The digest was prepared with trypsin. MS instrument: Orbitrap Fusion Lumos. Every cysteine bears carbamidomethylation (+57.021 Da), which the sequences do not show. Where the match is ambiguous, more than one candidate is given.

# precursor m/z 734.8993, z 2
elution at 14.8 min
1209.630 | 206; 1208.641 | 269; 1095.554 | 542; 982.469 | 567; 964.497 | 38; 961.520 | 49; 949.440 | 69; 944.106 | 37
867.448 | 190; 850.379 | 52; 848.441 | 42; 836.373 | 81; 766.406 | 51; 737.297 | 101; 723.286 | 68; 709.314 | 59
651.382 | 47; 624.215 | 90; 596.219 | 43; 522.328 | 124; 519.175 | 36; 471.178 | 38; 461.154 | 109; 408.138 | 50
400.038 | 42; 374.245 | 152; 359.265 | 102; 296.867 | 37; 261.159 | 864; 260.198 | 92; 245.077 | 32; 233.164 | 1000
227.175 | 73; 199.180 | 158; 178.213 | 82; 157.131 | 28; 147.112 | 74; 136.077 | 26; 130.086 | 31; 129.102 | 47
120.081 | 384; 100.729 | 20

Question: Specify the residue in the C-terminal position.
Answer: Lysine, symbol K.

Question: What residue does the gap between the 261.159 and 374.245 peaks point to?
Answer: gap=113.086; residue=leucine or isoleucine (L/I); residue mass=113.084

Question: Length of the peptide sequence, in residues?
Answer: It contains 12 residues.

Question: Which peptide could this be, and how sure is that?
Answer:
  FIILDTDEYVLK | almost certain, 99%

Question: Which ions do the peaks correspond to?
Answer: Imm-F 120.081, y1-H2O 129.102, y1-NH3 130.086, Imm-Y 136.077, y1 147.112, internal-II-CO 199.180, internal-II 227.175, a2 233.164, internal-DE 245.077, y2 260.198, b2 261.159, y3 359.265, b3 374.245, internal-DEY 408.138, internal-DTDE 461.154, y4 522.328, y5 651.382, y6 766.406, y7 867.448, y8 982.469, y9 1095.554, y10 1208.641

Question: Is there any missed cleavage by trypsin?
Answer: The peptide contains none.

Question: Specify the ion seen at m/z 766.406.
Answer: For m/z 766.406, the assignment is y6: the last 6 residues (DEYVLK), charge 1+.

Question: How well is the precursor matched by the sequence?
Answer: Theoretical m/z 734.9003; mass error -1.4 ppm.